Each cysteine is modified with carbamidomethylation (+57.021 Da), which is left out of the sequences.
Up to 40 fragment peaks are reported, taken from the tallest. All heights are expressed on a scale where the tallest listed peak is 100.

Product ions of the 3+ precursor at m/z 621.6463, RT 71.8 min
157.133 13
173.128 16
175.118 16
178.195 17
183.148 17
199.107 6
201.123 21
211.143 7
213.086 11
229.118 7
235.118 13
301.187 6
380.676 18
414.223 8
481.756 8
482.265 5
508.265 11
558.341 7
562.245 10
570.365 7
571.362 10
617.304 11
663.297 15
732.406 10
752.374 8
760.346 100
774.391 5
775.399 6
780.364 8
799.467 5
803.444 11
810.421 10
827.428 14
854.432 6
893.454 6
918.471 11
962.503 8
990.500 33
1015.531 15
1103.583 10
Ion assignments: 175.12: y1; 183.15: a2; 199.11: int. PT; 211.14: b2; 213.09: int. PD; 235.12: int. PH; 380.68: y6++; 414.22: b8++; 558.34: b5; 562.25: y4; 617.30: int. PHIGPD; 663.30: y5; 760.35: y6; 962.50: a9; 990.50: b9; 1103.58: b10
Best match: PIPHIGPDYIPTEEER - 0.99
Modifications: none
Molecular formula: C84H127N21O27
Calculated monoisotopic mass: 1861.9210 Da
Precursor error: -2.1 ppm
Cleavages seen: 8 of 15
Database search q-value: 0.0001
Stretches of unproven order: P1-I2, P3-I5, G6-D8

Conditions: The origin of the sample is Homo sapiens. The proteins underwent trypsin digestion. Instrument of acquisition: Orbitrap Fusion Lumos.